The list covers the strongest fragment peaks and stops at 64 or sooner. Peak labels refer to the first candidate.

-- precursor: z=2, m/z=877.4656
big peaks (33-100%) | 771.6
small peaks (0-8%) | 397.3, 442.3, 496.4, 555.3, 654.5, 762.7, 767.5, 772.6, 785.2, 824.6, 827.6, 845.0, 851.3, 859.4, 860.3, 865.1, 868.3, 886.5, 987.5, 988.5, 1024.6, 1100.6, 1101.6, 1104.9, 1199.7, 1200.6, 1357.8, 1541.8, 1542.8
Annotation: y4 (496.4); b5 (555.3); b7 (767.5); y13^2 or y6 (771.6); y8 (987.5); y8 13C (988.5); y9 (1100.6); y9 13C (1101.6); y10 (1199.7); y10 13C (1200.6)
Leading candidate: LVPNMVLTDFQVSYK (high)
Modifications: none | Mass error: +2.6 ppm | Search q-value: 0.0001

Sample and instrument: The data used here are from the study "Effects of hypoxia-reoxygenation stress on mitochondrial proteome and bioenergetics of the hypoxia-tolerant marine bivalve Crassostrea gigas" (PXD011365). The sample derives from Magallana gigas. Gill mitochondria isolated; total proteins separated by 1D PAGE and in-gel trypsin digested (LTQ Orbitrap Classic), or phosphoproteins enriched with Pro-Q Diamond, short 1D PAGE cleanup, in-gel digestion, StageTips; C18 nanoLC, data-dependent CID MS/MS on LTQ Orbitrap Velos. The sample: material: gill mitochondria; extract: phosphoprotein-enriched mitochondrial proteins. The protease here was trypsin. Fragment masses are of low resolution, good to about 0.5 m/z.